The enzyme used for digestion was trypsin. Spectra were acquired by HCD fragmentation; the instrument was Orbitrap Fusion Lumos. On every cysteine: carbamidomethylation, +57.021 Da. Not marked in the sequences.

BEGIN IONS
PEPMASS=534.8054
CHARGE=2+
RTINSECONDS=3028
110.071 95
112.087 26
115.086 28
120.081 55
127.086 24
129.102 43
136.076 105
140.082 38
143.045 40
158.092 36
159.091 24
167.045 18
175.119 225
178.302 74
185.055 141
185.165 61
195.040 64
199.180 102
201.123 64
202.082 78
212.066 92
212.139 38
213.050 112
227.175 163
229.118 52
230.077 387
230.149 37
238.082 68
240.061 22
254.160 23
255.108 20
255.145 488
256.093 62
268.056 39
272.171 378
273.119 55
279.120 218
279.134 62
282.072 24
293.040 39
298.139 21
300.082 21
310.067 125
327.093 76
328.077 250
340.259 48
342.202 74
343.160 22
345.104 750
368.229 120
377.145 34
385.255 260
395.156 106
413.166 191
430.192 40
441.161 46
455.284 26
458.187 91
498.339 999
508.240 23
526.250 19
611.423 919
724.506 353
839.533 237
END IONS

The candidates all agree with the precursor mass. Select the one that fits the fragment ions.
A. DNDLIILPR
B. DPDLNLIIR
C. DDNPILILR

Result: A, DNDLIILPR.

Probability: 0.99
Ion assignments: imm R-NH3 (112.087), y1-NH3 (158.092), y1 (175.119), internal LI-CO (199.180), internal DL-CO (201.123), a2 (202.082), b2-H2O (212.066), b2-NH3 (213.050), internal LI (227.175), internal DL (229.118), b2 (230.077), y2-H2O (254.160), y2-NH3 (255.145), y2 (272.171), b3-H2O (327.093), b3-NH3 (328.077), internal LII (340.259), internal DLI (342.202), internal NDL (343.160), b3 (345.104), y3-NH3 (368.229), y3 (385.255), a4 (430.192), b4-NH3 (441.161), internal DLII (455.284), b4 (458.187), y4 (498.339), y5 (611.423), y6 (724.506), y7 (839.533)